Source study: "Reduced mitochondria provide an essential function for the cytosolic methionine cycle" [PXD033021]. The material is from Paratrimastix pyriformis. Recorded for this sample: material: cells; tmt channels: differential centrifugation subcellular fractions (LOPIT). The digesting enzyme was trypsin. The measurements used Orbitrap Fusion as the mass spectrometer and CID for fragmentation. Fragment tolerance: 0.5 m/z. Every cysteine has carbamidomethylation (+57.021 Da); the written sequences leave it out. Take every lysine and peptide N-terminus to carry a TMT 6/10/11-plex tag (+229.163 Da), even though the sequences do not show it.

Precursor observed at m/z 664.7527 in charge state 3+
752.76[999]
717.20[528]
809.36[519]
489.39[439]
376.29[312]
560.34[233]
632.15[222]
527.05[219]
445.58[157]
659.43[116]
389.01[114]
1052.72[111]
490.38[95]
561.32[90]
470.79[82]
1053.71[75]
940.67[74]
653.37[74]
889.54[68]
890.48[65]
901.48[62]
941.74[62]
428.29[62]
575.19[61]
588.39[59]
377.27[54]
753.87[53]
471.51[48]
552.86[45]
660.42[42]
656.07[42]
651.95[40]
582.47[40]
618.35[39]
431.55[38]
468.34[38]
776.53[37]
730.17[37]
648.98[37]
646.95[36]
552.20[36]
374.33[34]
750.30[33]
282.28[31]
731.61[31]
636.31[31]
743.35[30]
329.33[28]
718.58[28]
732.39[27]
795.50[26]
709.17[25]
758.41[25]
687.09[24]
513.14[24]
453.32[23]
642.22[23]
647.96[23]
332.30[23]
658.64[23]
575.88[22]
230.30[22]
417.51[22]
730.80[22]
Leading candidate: HPQALIYPLAVAIK
Match confidence: 0.99
Modified residues: only the fixed ones; Precursor mass error: +1.3 ppm; Explained intensity: 75%; Cleavages seen: 8 of 13; From protein: Serine/threonine-protein kinase TOR (PAPYR_2437, A0ABQ8USE4); Protein positions: 1997-2010; Species: Paratrimastix pyriformis; Order taken from the database: H1-L5, P8-L9
Fragment matches: 752.76 -> b12++; 717.20 -> b11++; 809.36 -> b13++; 489.39 -> y2; 376.29 -> y1; 560.34 -> y3; 632.15 -> b9++; 527.05 -> b7++; 445.58 -> b6++; 659.43 -> y4; 389.01 -> b5++; 1052.72 -> b7; 490.38 -> y2 iso1; 561.32 -> y3 iso1; 470.79 -> y7++; 1053.71 -> b7 iso1; 940.67 -> y7; 889.54 -> b6; 377.27 -> y1 iso1; 660.42 -> y4 iso1; 776.53 -> b5; 758.41 -> b5-H2O